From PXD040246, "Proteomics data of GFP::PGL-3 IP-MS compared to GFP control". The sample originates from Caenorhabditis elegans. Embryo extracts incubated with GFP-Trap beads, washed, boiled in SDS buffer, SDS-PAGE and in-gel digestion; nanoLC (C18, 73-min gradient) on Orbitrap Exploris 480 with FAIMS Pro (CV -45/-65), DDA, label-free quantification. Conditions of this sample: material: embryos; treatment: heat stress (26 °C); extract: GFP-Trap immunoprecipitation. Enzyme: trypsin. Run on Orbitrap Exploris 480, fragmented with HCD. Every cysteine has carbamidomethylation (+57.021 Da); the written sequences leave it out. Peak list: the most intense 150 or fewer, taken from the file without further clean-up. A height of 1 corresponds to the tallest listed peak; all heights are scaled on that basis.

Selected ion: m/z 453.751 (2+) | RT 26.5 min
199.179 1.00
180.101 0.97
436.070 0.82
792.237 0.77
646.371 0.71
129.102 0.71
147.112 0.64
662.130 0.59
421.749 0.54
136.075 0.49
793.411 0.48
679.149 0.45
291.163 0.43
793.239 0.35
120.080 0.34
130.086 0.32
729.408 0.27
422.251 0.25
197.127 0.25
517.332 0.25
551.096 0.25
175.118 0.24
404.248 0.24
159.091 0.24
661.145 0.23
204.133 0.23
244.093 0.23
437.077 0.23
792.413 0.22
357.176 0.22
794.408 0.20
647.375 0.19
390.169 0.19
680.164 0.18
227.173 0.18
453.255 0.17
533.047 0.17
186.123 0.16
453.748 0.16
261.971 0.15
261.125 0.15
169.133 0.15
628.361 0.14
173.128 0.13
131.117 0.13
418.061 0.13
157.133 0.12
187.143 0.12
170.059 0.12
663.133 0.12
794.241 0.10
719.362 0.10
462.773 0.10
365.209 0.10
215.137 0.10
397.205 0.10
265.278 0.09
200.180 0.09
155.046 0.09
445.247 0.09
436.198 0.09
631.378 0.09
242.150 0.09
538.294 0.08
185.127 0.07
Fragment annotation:
  129.10 y1-H2O
  130.09 y1-NH3
  147.11 y1
  186.12 y2-H2O
  197.13 b2-CH4SO
  204.13 y2
  261.13 b2
  291.16 y3
  365.21 y7-CH4SO++
  390.17 b3
  397.21 y7++
  404.25 y4
  421.75 precursor-CH4SO++
  422.25 precursor-CH4SO++ M+1
  453.75 precursor++
  517.33 y5
  628.36 y6-H2O
  646.37 y6
  647.38 y6 M+1
  729.41 y7-CH4SO
  793.41 y7
  794.41 y7 M+1
Best candidate: LM[Oxidation]ELLSGK
Confidence: 0.99
Modified residues: oxidation on M2
Monoisotopic mass: 905.4892 Da
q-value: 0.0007
Protein: DNA-directed RNA polymerase subunit beta (rpc-2, Q27492)
Precursor neutral mass: 905.487 Da
Residues whose order the peaks leave open: none